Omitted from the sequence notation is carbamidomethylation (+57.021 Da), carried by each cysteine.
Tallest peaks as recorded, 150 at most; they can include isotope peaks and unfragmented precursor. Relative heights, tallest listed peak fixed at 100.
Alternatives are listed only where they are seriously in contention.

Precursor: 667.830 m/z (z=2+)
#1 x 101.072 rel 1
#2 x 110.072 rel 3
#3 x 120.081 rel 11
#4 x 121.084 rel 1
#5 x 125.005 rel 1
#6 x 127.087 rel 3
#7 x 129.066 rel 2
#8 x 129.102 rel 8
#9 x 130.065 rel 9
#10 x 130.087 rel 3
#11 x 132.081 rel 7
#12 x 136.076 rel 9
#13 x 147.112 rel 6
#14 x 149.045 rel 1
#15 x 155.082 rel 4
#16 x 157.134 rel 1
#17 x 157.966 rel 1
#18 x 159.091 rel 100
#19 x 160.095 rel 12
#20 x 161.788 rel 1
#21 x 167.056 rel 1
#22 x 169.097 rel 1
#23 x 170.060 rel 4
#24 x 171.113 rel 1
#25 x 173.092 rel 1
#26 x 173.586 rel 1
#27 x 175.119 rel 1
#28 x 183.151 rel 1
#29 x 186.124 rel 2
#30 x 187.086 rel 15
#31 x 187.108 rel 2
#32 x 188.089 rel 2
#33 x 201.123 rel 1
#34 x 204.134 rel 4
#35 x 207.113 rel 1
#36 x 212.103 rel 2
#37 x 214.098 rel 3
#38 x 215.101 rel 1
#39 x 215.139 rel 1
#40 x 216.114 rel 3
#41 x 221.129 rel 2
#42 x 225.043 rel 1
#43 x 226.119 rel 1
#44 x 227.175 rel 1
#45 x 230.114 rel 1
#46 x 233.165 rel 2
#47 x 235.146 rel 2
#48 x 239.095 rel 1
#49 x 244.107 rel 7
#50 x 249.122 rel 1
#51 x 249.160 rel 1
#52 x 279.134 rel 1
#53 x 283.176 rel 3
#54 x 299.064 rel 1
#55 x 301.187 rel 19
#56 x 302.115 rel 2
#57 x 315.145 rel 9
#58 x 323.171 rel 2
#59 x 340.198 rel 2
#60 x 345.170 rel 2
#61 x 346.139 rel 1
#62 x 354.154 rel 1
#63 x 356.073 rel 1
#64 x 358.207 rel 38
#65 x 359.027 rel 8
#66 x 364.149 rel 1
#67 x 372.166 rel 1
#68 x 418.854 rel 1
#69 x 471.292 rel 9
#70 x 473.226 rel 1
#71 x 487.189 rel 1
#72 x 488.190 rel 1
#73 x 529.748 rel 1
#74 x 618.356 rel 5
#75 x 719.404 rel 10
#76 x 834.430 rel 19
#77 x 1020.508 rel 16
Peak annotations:
y1 +K 147.112
y2 +G 204.134
y3 +P 301.187
y4 +G 358.207
y5 +I 471.292
y6 +F 618.356
y7 +T 719.404
y8 +D 834.430
y9 +W 1020.508
b2 +AG 129.066
b3 +W 315.145
y1-H2O 129.102
y1-NH3 130.087
y2-H2O 186.124
y2-NH3 187.108
y3-H2O 283.176
y4-H2O 340.198
a2 101.072
internal GP-CO 127.087
internal GP 155.082
internal IG 171.113
internal GPG 212.103
internal GW-CO 216.114
internal TF-CO 221.129
internal GW 244.107
internal TF 249.122
internal WD 302.115
internal DTF-H2O 346.139
internal DTF 364.149
internal WWD 488.190
immonium F 120.081
immonium W 159.091
immonium F 13C 121.084
immonium W 13C 160.095
ID: AGWWDTFIGPGK, 0.99
Chemical formula: C65H87N15O16; Matched intensity: 77%; Cleavages seen: 10 of 11; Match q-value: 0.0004

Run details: Digestion of the proteins employed trypsin. The peptides were measured on Q Exactive. Fragments with a clear isotope pattern were recalculated as singly charged ions.